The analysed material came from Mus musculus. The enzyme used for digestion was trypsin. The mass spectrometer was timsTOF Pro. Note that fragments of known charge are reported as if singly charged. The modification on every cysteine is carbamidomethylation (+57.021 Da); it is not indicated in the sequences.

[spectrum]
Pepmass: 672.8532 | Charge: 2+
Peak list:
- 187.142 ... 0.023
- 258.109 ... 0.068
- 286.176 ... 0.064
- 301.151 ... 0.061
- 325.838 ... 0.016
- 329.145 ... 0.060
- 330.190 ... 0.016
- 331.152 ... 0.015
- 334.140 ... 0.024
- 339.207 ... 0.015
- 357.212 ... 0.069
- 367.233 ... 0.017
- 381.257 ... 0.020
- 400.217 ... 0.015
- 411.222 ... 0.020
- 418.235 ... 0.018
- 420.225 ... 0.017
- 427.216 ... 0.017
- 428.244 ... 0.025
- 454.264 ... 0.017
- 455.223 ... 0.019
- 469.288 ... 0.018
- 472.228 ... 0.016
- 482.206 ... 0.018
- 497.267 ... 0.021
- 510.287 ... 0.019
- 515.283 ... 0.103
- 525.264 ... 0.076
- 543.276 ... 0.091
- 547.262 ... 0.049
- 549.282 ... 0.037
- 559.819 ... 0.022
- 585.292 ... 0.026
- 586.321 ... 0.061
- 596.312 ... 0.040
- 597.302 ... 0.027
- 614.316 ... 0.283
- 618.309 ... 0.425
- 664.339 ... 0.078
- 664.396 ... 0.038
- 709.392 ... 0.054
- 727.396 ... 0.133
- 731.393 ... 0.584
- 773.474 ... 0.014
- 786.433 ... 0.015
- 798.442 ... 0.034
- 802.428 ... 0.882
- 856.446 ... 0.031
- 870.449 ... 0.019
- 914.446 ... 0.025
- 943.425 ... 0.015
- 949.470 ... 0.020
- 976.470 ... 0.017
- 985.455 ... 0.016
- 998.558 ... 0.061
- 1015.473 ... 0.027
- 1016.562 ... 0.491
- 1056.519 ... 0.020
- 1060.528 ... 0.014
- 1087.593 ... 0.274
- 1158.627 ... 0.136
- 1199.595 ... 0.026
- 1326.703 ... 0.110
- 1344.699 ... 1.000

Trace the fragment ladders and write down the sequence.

The 2+ precursor at m/z 672.8532 corresponds to a neutral mass of 1343.692 Da.

In the y series, reading runs from the C-terminus and begins at water plus a proton (19.018):
y ion 618.309: +599.291 = a stretch that the mass alone does not identify
y ion 731.393: +113.084 = L/I
y ion 802.428: +71.035 = A
y ion 1016.562: +214.134 = maybe L/I + T; order not shown
y ion 1087.593: +71.031 = A
y ion 1158.627: +71.034 = A
Beyond the last y ion, up to the whole peptide (MH+): 186.07 = maybe W, or A + D, or E + G; order not shown

b ions read from the N-terminal end; the starting point is a proton (1.007):
b ion 258.109: +257.102 = maybe A + W, or C(+57.02) + P, or E + Q; order not shown
b ion 329.145: +71.036 = A
b ion 543.276: +214.131 = maybe L/I + T; order not shown
b ion 614.316: +71.040 = A
b ion 727.396: +113.080 = L/I
b ion 798.442: +71.046 = A
b ion 1056.519: +258.077 = possibly E + E
Step from the last b ion to MH+ less water: 270.17 = a stretch that the mass alone does not identify

Partial sequence: <gap 186.07>AA<gap 214.131>ALA<gap 258.077><gap 270.17>. Each L may be isoleucine.

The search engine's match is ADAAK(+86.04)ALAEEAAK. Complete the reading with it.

186.07: AD, 186.064 by calculation
214.131: K(+86.04), 214.132 by calculation
258.077: EE, 258.085 by calculation
270.17: AAK, 270.169 by calculation
Total: 1343.693 Da calculated, 1343.692 Da from the precursor.

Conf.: 90%
Fragment assignments: b3 258.109; internal AK(+86.04) 286.176; a4 301.151; b4 329.145; internal AAK(+86.04) 357.212; y4-H2O 400.217; a5 515.283; b5-H2O 525.264; b5 543.276; a6 586.321; b6 614.316; y6 618.309; parent-NH3^2+ 664.339; b7-H2O 709.392; b7 727.396; y7 731.393; b8 798.442; y8 802.428; y9-H2O 998.558; y9 1016.562; b10 1056.519; y10 1087.593; y11 1158.627; parent 1344.699